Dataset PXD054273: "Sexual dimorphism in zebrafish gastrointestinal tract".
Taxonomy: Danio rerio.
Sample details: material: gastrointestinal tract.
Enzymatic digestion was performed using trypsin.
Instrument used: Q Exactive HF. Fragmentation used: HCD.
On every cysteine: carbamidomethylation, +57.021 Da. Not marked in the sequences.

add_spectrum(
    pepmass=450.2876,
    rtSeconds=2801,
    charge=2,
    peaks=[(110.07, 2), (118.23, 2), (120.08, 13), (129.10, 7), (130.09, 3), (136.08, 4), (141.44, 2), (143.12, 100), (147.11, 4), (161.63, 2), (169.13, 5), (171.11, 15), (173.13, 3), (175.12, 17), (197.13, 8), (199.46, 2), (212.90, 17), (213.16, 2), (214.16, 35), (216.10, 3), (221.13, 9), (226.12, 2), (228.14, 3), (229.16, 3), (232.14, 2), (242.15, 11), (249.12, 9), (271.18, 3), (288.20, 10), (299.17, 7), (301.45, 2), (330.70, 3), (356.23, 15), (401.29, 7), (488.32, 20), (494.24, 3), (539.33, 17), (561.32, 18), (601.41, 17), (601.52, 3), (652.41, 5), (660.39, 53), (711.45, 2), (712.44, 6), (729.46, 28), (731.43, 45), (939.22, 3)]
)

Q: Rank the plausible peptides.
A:
1) AVQLSILR: 0.99

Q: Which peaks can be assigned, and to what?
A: 175.12 [y1] | 288.20 [y2] | 401.29 [y3] | 488.32 [y4] | 601.41 [y5] | 729.46 [y6] | 171.11 [b2] | 299.17 [b3] | 711.45 [y6-H2O] | 712.44 [y6-NH3] | 356.23 [y6-H2O++] | 143.12 [a2] | 271.18 [a3] | 214.16 [int. QL-CO] | 228.14 [int. VQ] | 242.15 [int. QL]

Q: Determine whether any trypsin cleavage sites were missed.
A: Missed sites: 0.

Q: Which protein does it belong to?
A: Cullin-9 isoform X1 (cul9, A0AC58H3W0), residues 1050 to 1057.

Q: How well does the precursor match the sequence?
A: The mass error is +0.7 ppm, as the calculated m/z is 450.2873.

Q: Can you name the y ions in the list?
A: y1, y2, y3, y4, y5 and y6.